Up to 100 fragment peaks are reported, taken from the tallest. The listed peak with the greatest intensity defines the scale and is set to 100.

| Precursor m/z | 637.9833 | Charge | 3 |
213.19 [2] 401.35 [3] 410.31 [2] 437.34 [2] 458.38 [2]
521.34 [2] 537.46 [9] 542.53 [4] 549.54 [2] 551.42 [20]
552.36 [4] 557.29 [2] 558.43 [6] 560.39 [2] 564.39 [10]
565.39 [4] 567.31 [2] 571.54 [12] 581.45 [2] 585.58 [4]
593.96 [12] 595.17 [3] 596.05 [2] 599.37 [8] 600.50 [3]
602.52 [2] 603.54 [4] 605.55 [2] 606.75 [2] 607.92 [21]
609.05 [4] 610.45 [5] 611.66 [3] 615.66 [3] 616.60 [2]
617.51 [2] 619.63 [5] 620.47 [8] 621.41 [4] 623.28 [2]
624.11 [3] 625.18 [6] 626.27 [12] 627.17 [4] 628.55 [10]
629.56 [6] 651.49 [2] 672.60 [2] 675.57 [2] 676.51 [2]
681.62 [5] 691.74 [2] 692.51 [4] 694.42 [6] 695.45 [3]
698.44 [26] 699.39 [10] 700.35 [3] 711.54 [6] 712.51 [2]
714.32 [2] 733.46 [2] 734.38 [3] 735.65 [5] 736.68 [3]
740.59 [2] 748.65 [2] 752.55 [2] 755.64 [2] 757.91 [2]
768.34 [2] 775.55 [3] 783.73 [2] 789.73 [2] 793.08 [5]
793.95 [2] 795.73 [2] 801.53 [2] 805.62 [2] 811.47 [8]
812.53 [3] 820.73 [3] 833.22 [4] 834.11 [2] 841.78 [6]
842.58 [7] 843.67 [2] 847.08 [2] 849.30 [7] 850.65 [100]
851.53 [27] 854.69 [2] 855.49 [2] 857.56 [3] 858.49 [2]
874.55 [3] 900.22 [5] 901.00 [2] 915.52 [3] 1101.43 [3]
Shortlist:
* LVDDSDRNWLFNYVR (99%)
Molecular formula: C86H126N24O26
Calculated monoisotopic mass: 1910.9275 Da
Explained intensity: 36%
Cleavages seen: 6 of 14
Residues whose order the peaks leave open: L1-V2, D3-R7, F11-N12, Y13-R15
Matched peaks: 213.19 b2, 437.34 y3, 551.42 y4 or b9 2+, 607.92 b10 2+, 698.44 y5, 699.39 y5 iso1, 801.53 b7, 811.47 y6, 812.53 y6 iso1, 850.65 y13 2+, 915.52 b8

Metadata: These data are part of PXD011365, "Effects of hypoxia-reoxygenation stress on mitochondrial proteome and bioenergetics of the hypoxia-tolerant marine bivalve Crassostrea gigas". This one is from Magallana gigas. Sample conditions: material: gill mitochondria; extract: phosphoprotein-enriched mitochondrial proteins. The digestion used trypsin. Low-resolution MS/MS; allow 0.5 m/z on fragment masses.